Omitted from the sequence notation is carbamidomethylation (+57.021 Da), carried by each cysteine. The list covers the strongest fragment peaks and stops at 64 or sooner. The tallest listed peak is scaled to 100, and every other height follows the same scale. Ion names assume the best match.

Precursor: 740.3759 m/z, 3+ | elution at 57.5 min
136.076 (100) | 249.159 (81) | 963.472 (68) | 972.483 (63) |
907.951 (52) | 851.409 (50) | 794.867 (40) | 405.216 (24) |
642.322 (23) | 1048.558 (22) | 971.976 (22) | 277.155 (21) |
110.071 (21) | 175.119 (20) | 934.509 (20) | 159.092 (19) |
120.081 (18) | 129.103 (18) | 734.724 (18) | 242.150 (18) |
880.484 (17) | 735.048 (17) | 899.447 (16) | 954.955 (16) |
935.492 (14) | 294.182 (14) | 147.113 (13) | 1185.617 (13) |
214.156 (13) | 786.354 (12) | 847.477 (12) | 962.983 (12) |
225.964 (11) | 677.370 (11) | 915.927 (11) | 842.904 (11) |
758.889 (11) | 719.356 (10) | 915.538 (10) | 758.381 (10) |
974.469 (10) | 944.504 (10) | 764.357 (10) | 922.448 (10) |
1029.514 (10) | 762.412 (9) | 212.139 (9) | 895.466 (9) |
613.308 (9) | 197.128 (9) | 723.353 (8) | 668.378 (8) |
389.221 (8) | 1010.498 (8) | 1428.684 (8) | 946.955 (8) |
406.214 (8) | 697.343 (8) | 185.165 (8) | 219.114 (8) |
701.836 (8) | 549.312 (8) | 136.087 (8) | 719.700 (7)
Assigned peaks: 136.08: imm(Y), 249.16: a2, 963.47: y16-NH3 2+, 907.95: y15 2+, 851.41: y14 2+, 794.87: y13 2+, 405.22: b3, 1048.56: y9, 971.98: y16 2+, 277.16: b2, 110.07: imm(H), 175.12: y1, 934.51: y8, 120.08: imm(F), 242.15: LQ internal, 899.45: y15-NH3 2+, 1185.62: y10, 214.16: LQ-CO internal, 786.35: y13-NH3 2+, 847.48: y7, 962.98: y16-H2O 2+, 677.37: y5, 842.90: y14-NH3 2+, 1428.68: y12, 549.31: y4
Best match: YLQLLCENHNSGLQNFLR 99%
Chemical formula: C97H151N29O29S
Precursor error: +4.7 ppm
Bond coverage: 12 of 17
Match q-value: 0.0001
Observed mass: 2218.106 Da

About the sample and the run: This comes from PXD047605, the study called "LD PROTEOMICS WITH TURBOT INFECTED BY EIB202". Material from Scophthalmus maximus was analysed. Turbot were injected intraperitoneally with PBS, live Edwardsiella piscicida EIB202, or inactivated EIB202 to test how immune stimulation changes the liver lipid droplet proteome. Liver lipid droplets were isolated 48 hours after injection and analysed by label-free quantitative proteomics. Recorded for this sample: material: liver lipid droplets; time: 48 hours post-injection; treatment: PBS injection (control). The digestion used trypsin. Fragment spectra were generated by HCD and measured on Q Exactive HF.